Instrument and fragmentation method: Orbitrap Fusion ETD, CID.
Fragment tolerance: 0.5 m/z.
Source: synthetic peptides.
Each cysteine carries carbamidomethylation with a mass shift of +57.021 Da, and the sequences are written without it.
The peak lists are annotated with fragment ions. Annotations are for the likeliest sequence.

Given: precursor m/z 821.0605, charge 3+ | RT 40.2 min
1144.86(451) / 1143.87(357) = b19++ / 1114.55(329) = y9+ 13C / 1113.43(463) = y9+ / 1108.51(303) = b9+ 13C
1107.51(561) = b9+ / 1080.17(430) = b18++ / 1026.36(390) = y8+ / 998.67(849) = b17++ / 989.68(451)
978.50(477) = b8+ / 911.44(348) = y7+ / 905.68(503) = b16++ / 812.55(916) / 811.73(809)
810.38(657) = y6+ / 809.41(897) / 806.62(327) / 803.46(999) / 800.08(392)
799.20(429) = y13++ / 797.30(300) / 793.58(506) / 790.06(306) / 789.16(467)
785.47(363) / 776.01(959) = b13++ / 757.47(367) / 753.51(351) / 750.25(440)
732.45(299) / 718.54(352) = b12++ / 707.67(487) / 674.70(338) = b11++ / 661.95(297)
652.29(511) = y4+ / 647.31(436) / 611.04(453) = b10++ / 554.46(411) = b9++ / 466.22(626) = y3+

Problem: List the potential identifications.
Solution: IHQEDELIEIQSDTGTWYQR
Estimated confidence: 99%
Alternatives: none